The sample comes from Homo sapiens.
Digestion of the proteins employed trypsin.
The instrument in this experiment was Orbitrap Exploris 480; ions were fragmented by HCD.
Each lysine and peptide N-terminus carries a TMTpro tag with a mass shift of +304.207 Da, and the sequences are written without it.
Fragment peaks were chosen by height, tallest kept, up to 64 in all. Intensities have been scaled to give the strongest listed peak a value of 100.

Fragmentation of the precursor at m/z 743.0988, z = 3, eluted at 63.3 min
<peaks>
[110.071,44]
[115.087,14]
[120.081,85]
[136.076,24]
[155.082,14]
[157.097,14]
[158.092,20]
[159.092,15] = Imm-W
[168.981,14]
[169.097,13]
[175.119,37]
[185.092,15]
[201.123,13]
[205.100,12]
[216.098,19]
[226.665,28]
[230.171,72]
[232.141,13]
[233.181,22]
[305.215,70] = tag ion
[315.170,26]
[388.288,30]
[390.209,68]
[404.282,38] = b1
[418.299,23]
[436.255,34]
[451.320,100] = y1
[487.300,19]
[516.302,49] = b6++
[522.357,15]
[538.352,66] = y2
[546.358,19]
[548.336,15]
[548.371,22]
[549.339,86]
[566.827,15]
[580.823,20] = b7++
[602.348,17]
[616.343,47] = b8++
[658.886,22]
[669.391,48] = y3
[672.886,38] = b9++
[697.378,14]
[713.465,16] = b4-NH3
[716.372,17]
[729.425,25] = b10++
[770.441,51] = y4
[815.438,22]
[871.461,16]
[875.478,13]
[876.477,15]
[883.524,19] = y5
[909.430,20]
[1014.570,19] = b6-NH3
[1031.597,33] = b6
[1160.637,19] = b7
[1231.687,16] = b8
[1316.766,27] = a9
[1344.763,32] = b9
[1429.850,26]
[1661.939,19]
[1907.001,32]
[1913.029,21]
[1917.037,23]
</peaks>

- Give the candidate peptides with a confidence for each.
  VIRGWDEALLTMSK
Est. probability: 0.99
Close rivals: nothing close

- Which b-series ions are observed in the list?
  b1, b6, b7, b8, b9 and b10.

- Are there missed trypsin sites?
  1; cleavage was missed after R3.

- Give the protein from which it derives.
  Peptidyl-prolyl cis-trans isomerase FKBP3 (FKBP3, Q00688), residues 171 to 184.